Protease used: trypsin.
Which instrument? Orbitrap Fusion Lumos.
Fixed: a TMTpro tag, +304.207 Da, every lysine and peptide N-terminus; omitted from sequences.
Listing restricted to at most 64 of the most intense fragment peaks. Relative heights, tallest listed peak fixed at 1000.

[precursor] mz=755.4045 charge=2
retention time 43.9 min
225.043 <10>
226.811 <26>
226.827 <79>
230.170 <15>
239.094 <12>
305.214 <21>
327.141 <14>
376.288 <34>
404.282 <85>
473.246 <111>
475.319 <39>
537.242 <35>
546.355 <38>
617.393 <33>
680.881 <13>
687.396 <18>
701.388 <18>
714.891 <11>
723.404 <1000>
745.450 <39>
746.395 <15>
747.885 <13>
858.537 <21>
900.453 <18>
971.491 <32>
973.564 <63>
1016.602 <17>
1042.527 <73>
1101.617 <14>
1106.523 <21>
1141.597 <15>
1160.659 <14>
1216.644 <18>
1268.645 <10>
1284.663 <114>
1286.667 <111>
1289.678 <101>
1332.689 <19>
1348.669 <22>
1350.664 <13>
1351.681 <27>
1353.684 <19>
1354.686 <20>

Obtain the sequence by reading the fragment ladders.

Neutral precursor mass: 1508.794 Da, from m/z 755.4045 at charge 2+.

b ladder, read from the N-terminal end, beginning with a proton (1.007):
b1 404.282: +403.275 = V with the terminal +304.21
b2 475.319: +71.037 = A
b3 546.355: +71.036 = A
b4 617.393: +71.038 = A
b5 745.450: +128.057 = Q
b6 858.537: +113.087 = L/I
b7 973.564: +115.027 = D
b8 1101.617: +128.053 = Q
From the last b ion to the whole peptide (MH+ - H2O): 390.17 = a gap of unknown composition

So far the sequence reads VAAAQLDQ{390.17}, with masses in place of the unread parts. Each L may be isoleucine.

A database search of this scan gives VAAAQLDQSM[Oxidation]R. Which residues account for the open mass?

390.17 = SM[Oxidation]R (calculated 390.169)
The whole peptide comes to 1508.794 Da, against 1508.794 measured.

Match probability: 99%
Peak annotations: 537.242: y4+; 1106.523: y10+; 404.282: b1+; 475.319: b2+; 546.355: b3+; 617.393: b4+; 745.450: b5+; 858.537: b6+; 973.564: b7+; 1101.617: b8+; 473.246: y4-CH4SO+; 900.453: y8-CH4SO+; 971.491: y9-CH4SO+; 1042.527: y10-CH4SO+; 376.288: a1+; 723.404: precursor-CH4SO++; 746.395: precursor-H2O++; 305.214: cleaved tag